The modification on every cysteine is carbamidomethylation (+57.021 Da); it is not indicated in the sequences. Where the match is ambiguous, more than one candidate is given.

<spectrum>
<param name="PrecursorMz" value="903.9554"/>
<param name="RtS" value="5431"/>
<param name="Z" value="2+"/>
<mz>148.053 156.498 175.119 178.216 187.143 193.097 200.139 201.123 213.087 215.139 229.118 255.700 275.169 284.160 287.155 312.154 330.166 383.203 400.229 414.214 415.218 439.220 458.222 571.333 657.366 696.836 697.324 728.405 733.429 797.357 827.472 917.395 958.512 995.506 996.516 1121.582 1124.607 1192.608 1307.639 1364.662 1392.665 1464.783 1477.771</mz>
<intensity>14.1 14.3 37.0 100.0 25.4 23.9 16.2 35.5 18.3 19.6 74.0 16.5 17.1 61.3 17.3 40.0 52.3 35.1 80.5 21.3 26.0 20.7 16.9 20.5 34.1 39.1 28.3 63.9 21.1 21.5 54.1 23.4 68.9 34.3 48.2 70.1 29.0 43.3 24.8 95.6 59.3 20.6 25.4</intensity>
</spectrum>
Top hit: VETIGDAYMVASGLPQR (99%)
Mods: none
Molecular formula: C78H127N21O26S
Theoretical neutral mass: 1805.8982 Da
Mass error: -1.1 ppm
Share of listed intensity explained: 53%
Bond coverage: 12 of 16
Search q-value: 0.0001
Protein: Retinal guanylyl cyclase 1 (GUCY2D, Q02846)
Species: Homo sapiens
Observed mass: 1805.896 Da
Residues whose order the peaks leave open: V1-E2, S12-L14, P15-Q16
Fragment ions: y13 = 1364.66; y3 = 400.23; b2 = 229.12; y10 = 1121.58; y9 = 958.51; y7 = 728.41; y8 = 827.47; b3 = 330.17; y11 = 1192.61; b3-H2O = 312.15; y1 = 175.12; a2 = 201.12; y3-NH3 = 383.20; y6 = 657.37; internal TI-CO = 187.14; y12 = 1307.64; internal TI = 215.14

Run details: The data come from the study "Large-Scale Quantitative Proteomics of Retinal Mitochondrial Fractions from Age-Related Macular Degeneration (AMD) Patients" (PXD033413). Material from Homo sapiens was analysed. Experimental condition: material: retinal pigment epithelium, organelle-enriched fraction; clinical group: no AMD (Minnesota Grading System stage 1). Digested with trypsin. Acquired on Orbitrap Fusion Lumos.